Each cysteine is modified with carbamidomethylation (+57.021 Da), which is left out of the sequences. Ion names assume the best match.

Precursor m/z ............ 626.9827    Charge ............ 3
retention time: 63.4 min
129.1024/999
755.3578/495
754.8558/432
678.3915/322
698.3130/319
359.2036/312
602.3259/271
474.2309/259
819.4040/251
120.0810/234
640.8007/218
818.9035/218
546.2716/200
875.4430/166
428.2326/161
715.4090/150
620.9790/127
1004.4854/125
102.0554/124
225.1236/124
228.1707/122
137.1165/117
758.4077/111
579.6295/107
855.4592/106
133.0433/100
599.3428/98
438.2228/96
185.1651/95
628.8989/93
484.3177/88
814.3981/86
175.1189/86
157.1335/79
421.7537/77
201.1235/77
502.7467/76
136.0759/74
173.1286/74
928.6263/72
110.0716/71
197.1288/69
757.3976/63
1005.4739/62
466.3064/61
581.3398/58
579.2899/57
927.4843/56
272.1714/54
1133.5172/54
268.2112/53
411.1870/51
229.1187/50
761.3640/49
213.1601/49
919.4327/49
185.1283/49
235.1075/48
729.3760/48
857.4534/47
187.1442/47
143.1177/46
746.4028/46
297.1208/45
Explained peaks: 175.1189: y1 +R | 272.1714: y2 +P | 359.2036: y3 +S | 474.2309: y4 +D | 602.3259: y5 +K | 715.4090: y6 +L | 1133.5172: y9 +EEC | 640.8007: y10 2+ +F | 698.3130: y11 2+ +D | 754.8558: y12 2+ +L | 818.9035: y13 2+ +K | 546.2716: y13 3+ | 579.2899: y14 3+ +V | 484.3177: b4 | 599.3428: b5 +D | 746.4028: b6 +F | 875.4430: b7 +E | 1004.4854: b8 +E | 502.7467: b8 2+ | 225.1236: b2-H2O | 466.3064: b4-H2O | 729.3760: b6-NH3 | 620.9790: precursor-H2O 3+ | 201.1235: int(LD-CO) | 228.1707: int(VK) | 229.1187: int(LD) | 102.0554: immonium E | 120.0810: immonium F | 133.0433: immonium C(cam) | 579.6295: y14 3+ isotope | 755.3578: y12 2+ isotope | 819.4040: y13 2+ isotope
Peptide call: [Acetyl]-TVKLDFEECLKDSPR
Reliability: confident, 99%
Alternatives: nothing close
PTMs: acetylation on the N-terminus; Molecular formula: C81H131N21O28S; Calculated mass: 1877.9193 Da; Matched intensity: 60%; Bond coverage: 14 of 14; From protein: Arf-GAP with coiled-coil, ANK repeat and PH domain-containing protein 1 (ACAP1, Q15027); Species: Homo sapiens; Observed mass: 1877.926 Da

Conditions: This one is from Homo sapiens. The proteins underwent trypsin digestion. Precursors were fragmented using HCD.